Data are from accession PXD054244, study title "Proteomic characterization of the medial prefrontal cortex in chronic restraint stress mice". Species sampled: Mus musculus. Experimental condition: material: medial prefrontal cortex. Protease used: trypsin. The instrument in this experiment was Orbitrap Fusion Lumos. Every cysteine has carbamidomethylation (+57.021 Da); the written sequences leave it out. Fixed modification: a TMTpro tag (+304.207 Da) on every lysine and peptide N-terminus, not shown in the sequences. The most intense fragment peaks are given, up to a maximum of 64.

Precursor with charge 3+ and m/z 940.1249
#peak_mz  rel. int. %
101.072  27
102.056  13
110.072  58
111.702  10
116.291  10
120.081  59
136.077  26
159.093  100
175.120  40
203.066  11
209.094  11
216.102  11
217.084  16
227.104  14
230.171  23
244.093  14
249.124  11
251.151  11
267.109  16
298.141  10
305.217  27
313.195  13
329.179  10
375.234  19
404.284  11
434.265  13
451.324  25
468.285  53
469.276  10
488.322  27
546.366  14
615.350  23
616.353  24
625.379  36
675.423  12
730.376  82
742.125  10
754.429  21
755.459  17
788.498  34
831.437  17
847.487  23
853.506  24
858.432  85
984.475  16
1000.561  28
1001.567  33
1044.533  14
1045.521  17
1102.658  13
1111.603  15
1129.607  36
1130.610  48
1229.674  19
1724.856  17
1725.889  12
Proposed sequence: YFDQWSESDQVEFVEHLISR, 90%
Calculated monoisotopic mass: 2817.3571 Da
Intensity explained: 70%
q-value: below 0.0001
From protein: F-box/WD repeat-containing protein 11 (Fbxw11, Q5SRY7)
Protein positions: 79-98
Species: Mus musculus
Measured neutral mass: 2817.353 Da
Matched peaks:
159.093	immonium W
858.432	b4
730.376	b3
120.081	immonium F
110.072	immonium H
468.285	b1
1130.610	y9 isotope
175.120	y1
1129.607	y9
625.379	y5
1001.567	y8 isotope
1000.561	y8
488.322	y4
305.217	whole tag
101.072	immonium Q
136.077	immonium Y
853.506	y7
615.350	b2
754.429	y6
375.234	y3
217.084	internal-SE
267.109	internal-EH
1111.603	y9-H2O
1044.533	b5
244.093	internal-DQ
102.056	immonium E
313.195	y5++
203.066	internal-SD
251.151	internal-HL